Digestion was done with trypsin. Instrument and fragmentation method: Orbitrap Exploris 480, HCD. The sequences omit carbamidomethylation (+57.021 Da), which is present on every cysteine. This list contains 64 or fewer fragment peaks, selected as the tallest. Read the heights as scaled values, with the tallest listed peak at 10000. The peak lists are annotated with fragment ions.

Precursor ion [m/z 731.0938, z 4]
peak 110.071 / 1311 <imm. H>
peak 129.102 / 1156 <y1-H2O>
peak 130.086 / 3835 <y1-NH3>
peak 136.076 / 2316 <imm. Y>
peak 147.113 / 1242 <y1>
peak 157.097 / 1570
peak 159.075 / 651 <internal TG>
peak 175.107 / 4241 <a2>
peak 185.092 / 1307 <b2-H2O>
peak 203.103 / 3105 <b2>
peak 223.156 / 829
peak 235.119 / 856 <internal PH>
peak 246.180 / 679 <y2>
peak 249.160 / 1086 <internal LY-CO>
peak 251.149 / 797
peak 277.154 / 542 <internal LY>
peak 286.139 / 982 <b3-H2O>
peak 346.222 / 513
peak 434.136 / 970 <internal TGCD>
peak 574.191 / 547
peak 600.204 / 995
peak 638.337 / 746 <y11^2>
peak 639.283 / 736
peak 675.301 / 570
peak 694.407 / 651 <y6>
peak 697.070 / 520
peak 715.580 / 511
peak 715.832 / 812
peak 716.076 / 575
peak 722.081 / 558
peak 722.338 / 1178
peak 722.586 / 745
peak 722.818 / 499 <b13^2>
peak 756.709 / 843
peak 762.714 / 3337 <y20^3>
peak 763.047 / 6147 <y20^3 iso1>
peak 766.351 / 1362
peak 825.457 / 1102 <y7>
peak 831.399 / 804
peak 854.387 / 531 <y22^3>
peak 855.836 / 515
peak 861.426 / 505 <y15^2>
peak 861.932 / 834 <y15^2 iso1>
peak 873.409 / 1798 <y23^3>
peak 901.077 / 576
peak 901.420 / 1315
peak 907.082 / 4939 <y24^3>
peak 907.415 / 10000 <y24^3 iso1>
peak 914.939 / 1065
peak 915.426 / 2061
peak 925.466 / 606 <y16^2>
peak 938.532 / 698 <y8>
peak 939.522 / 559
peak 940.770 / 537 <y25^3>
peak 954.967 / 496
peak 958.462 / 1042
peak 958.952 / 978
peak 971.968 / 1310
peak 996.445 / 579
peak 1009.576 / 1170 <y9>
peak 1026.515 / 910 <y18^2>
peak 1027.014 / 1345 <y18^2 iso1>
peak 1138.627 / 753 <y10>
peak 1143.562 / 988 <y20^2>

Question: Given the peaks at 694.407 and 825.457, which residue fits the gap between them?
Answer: Peak-to-peak difference 131.050; matches methionine (M), residue mass 131.040.

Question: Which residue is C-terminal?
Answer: Lysine, symbol K.

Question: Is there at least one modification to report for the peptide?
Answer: No, there is none to report.

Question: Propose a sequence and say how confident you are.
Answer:
#1 TTTGCDPHSDKPFSDHEALMATLYVK 99%

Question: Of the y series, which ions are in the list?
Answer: y1, y2, y6, y7, y8, y9, y10, y11, y15, y16, y18, y20, y22, y23, y24 and y25.

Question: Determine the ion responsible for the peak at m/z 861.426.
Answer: The signal at m/z 861.426 is annotated y15^2: the last 15 residues (PFSDHEALMATLYVK), charge 2+.

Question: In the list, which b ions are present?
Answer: b2 and b13.